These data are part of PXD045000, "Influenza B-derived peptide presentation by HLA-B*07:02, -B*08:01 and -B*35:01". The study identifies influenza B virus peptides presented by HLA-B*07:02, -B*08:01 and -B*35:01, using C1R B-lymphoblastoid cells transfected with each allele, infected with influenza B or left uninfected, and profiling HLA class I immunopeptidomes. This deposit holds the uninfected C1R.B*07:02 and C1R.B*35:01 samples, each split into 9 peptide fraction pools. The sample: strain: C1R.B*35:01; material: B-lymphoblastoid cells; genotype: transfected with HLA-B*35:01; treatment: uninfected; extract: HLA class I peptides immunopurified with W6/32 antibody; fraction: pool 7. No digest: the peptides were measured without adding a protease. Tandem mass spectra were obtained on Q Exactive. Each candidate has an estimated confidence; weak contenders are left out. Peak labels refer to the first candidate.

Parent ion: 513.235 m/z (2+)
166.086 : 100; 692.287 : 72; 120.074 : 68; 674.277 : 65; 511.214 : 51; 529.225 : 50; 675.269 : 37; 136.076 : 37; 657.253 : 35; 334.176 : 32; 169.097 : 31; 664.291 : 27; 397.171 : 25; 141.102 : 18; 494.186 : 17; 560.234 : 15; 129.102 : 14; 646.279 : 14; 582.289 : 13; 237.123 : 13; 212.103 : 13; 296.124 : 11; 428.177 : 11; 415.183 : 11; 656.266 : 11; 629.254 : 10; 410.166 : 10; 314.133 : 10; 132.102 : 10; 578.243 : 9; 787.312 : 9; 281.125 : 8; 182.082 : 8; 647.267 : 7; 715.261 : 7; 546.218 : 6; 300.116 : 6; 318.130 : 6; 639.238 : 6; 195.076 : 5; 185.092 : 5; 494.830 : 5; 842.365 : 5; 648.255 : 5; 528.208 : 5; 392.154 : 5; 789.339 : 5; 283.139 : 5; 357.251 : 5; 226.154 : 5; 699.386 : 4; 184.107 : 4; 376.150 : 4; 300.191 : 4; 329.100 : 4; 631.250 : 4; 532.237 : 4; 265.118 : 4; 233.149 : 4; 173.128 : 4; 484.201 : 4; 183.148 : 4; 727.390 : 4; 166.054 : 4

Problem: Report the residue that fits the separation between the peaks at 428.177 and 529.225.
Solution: The gap comes to 101.048. The residue that fits is threonine (T), residue mass 101.048.

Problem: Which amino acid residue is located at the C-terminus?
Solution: Phenylalanine [F].

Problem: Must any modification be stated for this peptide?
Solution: No.

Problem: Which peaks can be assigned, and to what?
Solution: 166.086: y1, 237.123: y2, 334.176: y3, 212.103: b2, 428.177: b4, 529.225: b5, 692.287: b6, 789.339: b7, 195.076: b2-17, 281.125: b3-18, 410.166: b4-18, 511.214: b5-18, 674.277: b6-18, 842.365: b8-18, 184.107: a2, 664.291: a6, 141.102: internal PA-28, 169.097: internal PA, 185.092: internal PS, 265.118: internal TY, 296.124: internal PSE-18, 314.133: internal PSE, 318.130: internal SET, 415.183: internal PSET, 578.243: internal PSETY, 136.076: imm Y

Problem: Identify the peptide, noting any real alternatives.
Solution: NPSETYPAF
Probability correct: 98%

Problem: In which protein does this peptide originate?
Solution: Methionine--tRNA ligase, mitochondrial (MARS2, Q96GW9), residues 416 to 424.

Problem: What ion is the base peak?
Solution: m/z 166.086, ion y1, the last residue (F), charge 1+.

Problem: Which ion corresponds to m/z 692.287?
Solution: The signal at m/z 692.287 is annotated b6: the first 6 residues (NPSETY), charge 1+.

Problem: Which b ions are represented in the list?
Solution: b2, b4, b5, b6 and b7.